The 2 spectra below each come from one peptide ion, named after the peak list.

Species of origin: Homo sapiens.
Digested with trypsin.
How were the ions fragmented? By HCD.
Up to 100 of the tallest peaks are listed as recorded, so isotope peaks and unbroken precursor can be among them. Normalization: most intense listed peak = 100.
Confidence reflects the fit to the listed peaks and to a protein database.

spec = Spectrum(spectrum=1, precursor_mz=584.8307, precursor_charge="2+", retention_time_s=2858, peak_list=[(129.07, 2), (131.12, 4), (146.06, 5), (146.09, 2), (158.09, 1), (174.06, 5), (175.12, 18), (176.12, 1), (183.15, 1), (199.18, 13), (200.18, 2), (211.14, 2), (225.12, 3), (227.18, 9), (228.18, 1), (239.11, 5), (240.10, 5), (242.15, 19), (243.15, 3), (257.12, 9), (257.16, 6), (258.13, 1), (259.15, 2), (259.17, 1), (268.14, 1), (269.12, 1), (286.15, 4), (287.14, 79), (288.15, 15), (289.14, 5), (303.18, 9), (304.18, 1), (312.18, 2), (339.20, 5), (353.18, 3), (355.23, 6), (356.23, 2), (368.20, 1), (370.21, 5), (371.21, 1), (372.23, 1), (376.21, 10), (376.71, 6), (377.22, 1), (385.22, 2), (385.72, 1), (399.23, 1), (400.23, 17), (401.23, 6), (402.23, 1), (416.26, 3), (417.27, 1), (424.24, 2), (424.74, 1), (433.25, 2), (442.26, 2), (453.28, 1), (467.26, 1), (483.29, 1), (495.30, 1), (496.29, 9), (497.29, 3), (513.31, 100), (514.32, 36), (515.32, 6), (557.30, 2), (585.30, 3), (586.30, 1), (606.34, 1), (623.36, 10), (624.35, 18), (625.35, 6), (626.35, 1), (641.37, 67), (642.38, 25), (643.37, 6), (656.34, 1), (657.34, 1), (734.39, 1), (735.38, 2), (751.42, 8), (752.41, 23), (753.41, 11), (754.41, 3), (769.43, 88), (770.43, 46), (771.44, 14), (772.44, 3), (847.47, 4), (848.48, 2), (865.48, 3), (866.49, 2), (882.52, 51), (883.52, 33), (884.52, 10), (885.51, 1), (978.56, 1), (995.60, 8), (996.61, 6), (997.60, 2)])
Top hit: [+42.0106]-MILQQPLQR (prob. 99%)
Theoretical neutral mass: 1167.6434 Da
Labelled peaks: y1+ 175.12; y2+ 303.18; y3+ 416.26; y4+ 513.31; y4++ 257.16; y5+ 641.37; y6+ 769.43; y6++ 385.22; y7+ 882.52; y8+ 995.60; b1+ 174.06; b2+ 287.14; b3+ 400.23; b5+ 656.34; y1-NH3+ 158.09; y2-NH3+ 286.15; y3-NH3+ 399.23; y4-H2O+ 495.30; y4-NH3+ 496.29; y5-NH3+ 624.35; y6-NH3+ 752.41; y7-NH3+ 865.48; y7-NH3++ 433.25; y8-NH3+ 978.56; b6-H2O+ 735.38; a1+ 146.06; a2+ 259.15; a3+ 372.23; internal-PL-CO 183.15; internal-IL-CO 199.18; internal-PL 211.14; internal-IL 227.18; internal-LQ 242.15; internal-QQ 257.12; internal-QPL 339.20; internal-ILQ 355.23; internal-LQQ 370.21; internal-LQQP 467.26; internal-ILQQ 483.29; y1+ iso1 176.12; internal-IL-CO iso1 200.18; internal-IL iso1 228.18; internal-LQ iso1 243.15; internal-QQ iso1 258.13; b2+ iso1 288.15; y2+ iso1 304.18; internal-ILQ iso1 356.23; internal-LQQ iso1 371.21; y6++ iso1 385.72; b3+ iso1 401.23; y3+ iso1 417.27; y4-NH3+ iso1 497.29; y4+ iso1 514.32; y4+ iso2 515.32; y5-NH3+ iso1 625.35; y5+ iso1 642.38; y5+ iso2 643.37; b5+ iso1 657.34; y6-NH3+ iso1 753.41; y6-NH3+ iso2 754.41; y6+ iso1 770.43; y6+ iso2 771.44; y6+ iso3 772.44; y7-NH3+ iso1 866.49; y7+ iso1 883.52; y7+ iso2 884.52; y8+ iso1 996.61

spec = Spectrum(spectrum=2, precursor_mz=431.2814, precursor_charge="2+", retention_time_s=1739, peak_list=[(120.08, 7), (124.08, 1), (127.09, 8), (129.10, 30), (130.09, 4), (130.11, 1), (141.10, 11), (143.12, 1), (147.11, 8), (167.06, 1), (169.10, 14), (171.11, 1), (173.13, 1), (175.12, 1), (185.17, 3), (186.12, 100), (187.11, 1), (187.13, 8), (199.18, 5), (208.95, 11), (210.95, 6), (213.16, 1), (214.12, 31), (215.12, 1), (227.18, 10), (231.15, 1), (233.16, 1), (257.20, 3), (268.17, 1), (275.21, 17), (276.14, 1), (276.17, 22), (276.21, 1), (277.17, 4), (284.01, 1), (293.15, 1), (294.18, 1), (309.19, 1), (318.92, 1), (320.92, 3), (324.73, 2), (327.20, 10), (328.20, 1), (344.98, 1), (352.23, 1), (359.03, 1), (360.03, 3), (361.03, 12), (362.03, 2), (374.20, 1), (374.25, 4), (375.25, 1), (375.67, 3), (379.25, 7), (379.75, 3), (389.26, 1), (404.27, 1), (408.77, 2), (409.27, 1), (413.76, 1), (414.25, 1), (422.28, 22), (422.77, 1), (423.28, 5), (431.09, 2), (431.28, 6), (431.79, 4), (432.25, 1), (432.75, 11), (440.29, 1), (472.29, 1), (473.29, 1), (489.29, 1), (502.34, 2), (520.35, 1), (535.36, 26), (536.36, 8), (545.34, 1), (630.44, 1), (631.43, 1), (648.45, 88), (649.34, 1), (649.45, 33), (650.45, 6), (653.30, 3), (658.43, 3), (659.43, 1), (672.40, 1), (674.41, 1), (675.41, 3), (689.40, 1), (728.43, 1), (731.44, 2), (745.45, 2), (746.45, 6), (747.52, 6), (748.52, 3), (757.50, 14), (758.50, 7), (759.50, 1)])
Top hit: NVLLFKK (prob. 99%)
Theoretical neutral mass: 860.5484 Da
Labelled peaks: y1+ 147.11; y2+ 275.21; y3+ 422.28; y4+ 535.36; y5+ 648.45; y5++ 324.73; y6+ 747.52; b2+ 214.12; b3+ 327.20; b4+ 440.29; y1-H2O+ 129.10; y1-NH3+ 130.09; y2-H2O+ 257.20; y3-H2O+ 404.27; b3-H2O+ 309.19; a2+ 186.12; precursor-NH3++ 422.77; precursor++ 431.28; internal-VL-CO 185.17; internal-LL-CO 199.18; internal-VL 213.16; internal-LL 227.18; internal-FK 276.17; internal-LFK 389.26; internal-LLFK 502.34; immonium F 120.08; y1-H2O+ iso1 130.11; a2+ iso1 187.13; b2+ iso1 215.12; y2+ iso1 276.21; internal-FK iso1 277.17; b3+ iso1 328.20; y3+ iso1 423.28; precursor++ iso1 431.79; y4+ iso1 536.36; y5+ iso1 649.45; y5+ iso2 650.45; y6+ iso1 748.52